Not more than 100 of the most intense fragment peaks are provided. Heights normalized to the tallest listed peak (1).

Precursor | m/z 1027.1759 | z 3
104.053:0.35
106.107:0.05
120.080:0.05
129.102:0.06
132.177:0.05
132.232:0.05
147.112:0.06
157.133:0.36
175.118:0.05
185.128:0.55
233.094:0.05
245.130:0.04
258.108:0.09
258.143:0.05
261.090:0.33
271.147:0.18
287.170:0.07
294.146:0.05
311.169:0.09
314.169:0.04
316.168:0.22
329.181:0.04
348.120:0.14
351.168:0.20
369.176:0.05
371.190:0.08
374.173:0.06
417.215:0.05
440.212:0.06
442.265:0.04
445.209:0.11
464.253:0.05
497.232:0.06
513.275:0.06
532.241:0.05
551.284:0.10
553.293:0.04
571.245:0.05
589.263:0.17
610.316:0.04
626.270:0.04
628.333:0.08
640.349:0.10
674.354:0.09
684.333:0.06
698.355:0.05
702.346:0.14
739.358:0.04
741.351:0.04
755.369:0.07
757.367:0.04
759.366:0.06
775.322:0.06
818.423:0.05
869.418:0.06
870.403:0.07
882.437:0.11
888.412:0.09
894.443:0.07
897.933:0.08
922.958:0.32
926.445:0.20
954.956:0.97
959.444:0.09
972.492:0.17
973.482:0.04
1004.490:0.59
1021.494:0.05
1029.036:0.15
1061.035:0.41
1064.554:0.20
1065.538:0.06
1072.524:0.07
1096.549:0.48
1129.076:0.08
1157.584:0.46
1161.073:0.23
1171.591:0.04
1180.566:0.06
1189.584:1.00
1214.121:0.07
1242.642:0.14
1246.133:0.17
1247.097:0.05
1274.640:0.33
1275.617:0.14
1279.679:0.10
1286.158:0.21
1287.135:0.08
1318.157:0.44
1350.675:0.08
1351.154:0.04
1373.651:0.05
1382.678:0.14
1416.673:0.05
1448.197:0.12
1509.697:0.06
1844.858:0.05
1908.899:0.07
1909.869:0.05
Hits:
1. ALMESGLGEALVGGGLDDDLRQPSFSIGM[+15.9949]K, 0.99
Modified residues: oxidation on M29; Chemical formula: C131H215N35O46S2; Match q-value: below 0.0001; Observed mass: 3078.506 Da; Order taken from the database: A1-L2, L16-D17, L20-Q22, P23-S24
Peaks accounted for:
y_1 147.112
y_2 294.146
y_3 351.168
y_4 464.253
y_5 551.284
y_6 698.355
y_8 882.437
y_11 1279.679
y_11^2 640.349
y_13^2 755.369
y_15^2 869.418
y_16^2 897.933
y_17^2 926.445
y_18 1908.899
y_18^2 954.956
y_19^2 1004.490
y_20^2 1061.035
y_21^2 1096.549
y_22^2 1161.073
y_23^2 1189.584
y_24^2 1246.133
y_25^2 1274.640
y_26^2 1318.157
y_27^2 1382.678
y_28^2 1448.197
b_2 185.128
b_3 316.168
b_4 445.209
b_5 532.241
b_6 589.263
b_7 702.346
b_8 759.366
b_9 888.412
b_10 959.444
b_11 1072.524
b_12 1171.591
y_1-18 129.102
y_3-64 287.170
y_9-17^2 497.232
y_17-64^2 894.443
y_18-64^2 922.958
y_19-64^2 972.492
y_20-64^2 1029.036
y_21-64^2 1064.554
y_22-64^2 1129.076
y_23-64^2 1157.584
y_23-18^2 1180.566
y_24-64^2 1214.121
y_25-64^2 1242.642
y_26-64^2 1286.158
y_27-64^2 1350.675
y_27-18^2 1373.651
b_6-18 571.245
b_7-18 684.333
b_8-18 741.351
b_9-18 870.403
a_2 157.133
a_4 417.215
a_7 674.354
parent-17^3 1021.494
int(ME-28) 233.094
int(LM) 245.130
int(GEA) 258.108
int(SGL) 258.143
int(ME) 261.090
int(EAL) 314.169
int(MES) 348.120
int(LGEA) 371.190
int(LME) 374.173
int(DLRQ) 513.275
Imm-M 104.053
Imm-F 120.080

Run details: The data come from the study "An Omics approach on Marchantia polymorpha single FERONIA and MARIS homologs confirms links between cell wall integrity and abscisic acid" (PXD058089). Sample organism: Marchantia polymorpha. Conditions of this sample: run type: fraction series; material: thallus with rhizoids; pooled conditions: Tak-1, Tak-2, Mpfer-1, Mpmri-1; extract: strong cation exchange fractionation; fraction: SCX fraction 8. Protein digestion was performed with trypsin. Instrument and fragmentation method: Q Exactive Plus, HCD.